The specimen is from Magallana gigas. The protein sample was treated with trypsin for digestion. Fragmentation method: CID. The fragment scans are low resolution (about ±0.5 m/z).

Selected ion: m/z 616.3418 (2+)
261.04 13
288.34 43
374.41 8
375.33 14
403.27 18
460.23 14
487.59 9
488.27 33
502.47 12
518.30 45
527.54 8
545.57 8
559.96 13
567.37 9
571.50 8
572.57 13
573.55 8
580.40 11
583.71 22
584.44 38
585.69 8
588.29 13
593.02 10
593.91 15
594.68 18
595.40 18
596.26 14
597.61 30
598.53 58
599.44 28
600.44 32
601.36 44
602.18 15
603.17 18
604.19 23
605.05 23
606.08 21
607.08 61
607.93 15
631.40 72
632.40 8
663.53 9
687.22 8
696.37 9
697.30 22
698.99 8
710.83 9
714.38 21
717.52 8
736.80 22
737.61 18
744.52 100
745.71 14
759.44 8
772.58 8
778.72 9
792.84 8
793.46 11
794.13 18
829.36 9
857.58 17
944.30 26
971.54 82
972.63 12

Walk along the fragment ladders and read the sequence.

The precursor is at m/z 616.3418, its charge is 2+, and its neutral mass is 1230.669 Da.

y series, C-terminal residue first, counted from water plus a proton (19.018):
y2 288.34: +269.32 = a mass that would fit L/I + R
y3 403.27: +114.93 = D
y4 518.30: +115.03 = D
y5 631.40: +113.10 = L/I
y6 744.52: +113.12 = L/I
y7 857.58: +113.06 = L/I
y8 971.54: +113.96 = N
The gap from the last y ion to the whole peptide (MH+) is 260.14, which corresponds to a mass that would fit E + M, or F + L/I, or L/I + M(+15.99), or P + Y

With a proton (1.007) as the starting point, the b ladder from the N-terminus reads:
b2 261.04: +260.03 = a mass that would fit E + M, or F + L/I, or L/I + M(+15.99), or P + Y
b3 375.33: +114.29 = N
b4 488.27: +112.94 = L/I
b5 601.36: +113.09 = L/I
b6 714.38: +113.02 = L/I

The steps fix {260.03}NLLLDD{269.32}, where a mass stands for residues that they leave open. Read L as L or I.

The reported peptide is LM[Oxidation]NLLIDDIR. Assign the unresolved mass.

LM[Oxidation] weighs 260.119, for the gap of 260.03.
IR weighs 269.185, for the gap of 269.32.
The peptide's calculated mass is 1230.664 Da.

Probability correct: 99%
Marked peaks: [(744.52, "y6"), (971.54, "y8"), (631.40, "y5"), (607.08, "precursor-H2O 2+"), (518.30, "y4"), (601.36, "b5"), (288.34, "y2"), (488.27, "b4"), (714.38, "b6"), (403.27, "y3"), (857.58, "y7"), (602.18, "b5 isotope"), (460.23, "a4"), (375.33, "b3"), (745.71, "y6 isotope"), (559.96, "y9 2+"), (261.04, "b2"), (972.63, "y8 isotope"), (696.37, "b6-H2O"), (632.40, "y5 isotope")]